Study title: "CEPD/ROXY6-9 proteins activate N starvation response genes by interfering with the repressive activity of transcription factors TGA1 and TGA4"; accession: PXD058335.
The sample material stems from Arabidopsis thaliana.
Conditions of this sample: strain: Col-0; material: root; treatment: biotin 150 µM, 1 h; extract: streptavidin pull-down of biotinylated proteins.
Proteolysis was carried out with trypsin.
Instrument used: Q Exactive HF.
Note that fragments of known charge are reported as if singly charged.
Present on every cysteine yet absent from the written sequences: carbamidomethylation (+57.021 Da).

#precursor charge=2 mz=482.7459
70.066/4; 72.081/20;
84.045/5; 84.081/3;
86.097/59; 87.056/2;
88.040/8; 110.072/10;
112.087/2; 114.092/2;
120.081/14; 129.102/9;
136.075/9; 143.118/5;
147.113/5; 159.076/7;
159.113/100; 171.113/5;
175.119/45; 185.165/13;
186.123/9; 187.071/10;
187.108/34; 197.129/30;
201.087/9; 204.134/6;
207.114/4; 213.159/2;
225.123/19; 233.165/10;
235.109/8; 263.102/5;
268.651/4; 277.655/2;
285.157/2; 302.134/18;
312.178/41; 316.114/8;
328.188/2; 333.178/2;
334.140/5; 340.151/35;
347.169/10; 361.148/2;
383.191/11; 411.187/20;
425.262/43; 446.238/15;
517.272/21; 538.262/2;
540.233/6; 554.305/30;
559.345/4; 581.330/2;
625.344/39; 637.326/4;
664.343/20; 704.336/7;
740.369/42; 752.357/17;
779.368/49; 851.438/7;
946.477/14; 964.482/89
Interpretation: [Gln->pyro-Glu]-QLDAEIHR - almost certain
Monoisotopic mass: 963.4774 Da
Precursor error: -0.2 ppm
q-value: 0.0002
Measured neutral mass: 963.477 Da
Ion assignments: 175.119: y1, 312.178: y2, 425.262: y3, 554.305: y4, 277.655: y4^2, 625.344: y5, 740.369: y6, 225.123: b2, 340.151: b3, 411.187: b4, 540.233: b5, 268.651: y4-H2O^2, 207.114: b2-H2O, 84.045: a1, 197.129: a2, 383.191: a4, 964.482: precursor, 159.076: DA-CO internal, 187.071: DA internal, 201.087: AE internal, 316.114: DAE internal, 86.097: imm. L/I, 88.040: imm. D, 110.072: imm. H, 112.087: imm. R-NH3